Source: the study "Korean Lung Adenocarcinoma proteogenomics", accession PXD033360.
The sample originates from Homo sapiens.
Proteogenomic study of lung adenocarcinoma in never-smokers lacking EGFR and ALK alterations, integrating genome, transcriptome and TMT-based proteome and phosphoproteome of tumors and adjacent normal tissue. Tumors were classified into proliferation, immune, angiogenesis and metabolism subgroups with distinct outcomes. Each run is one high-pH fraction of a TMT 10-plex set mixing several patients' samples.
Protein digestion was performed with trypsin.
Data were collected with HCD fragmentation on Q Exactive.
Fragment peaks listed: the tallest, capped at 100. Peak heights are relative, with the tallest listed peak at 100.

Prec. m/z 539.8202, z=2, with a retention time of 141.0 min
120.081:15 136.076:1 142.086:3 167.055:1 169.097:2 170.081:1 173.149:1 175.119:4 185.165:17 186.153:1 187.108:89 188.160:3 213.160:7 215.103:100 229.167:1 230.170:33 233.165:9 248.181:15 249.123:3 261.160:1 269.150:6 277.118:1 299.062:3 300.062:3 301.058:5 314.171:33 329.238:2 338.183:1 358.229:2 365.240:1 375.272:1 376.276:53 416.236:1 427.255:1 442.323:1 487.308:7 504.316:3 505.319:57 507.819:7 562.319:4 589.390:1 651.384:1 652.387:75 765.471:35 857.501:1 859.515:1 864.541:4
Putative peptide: DVVLFEK(+229.16)
Conf.: 98%
Also possible: none in contention
Mods: a TMT 6/10/11-plex tag on K7; Formula: C48[13C]4H84N9[15N]O14; Precursor mass error: -1.3 ppm; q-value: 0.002
What each peak is:
mz,ion
215.103,b2
187.108,a2
652.387,y3
505.319,y2
376.276,y1
765.471,y4
314.171,b3
230.170,intact tag
185.165,VL-CO internal
120.081,immonium F
233.165,LF-CO internal
213.160,VL internal
487.308,y2-H2O
864.541,y5
249.123,FE-CO internal
277.118,FE internal
261.160,LF internal
427.255,b4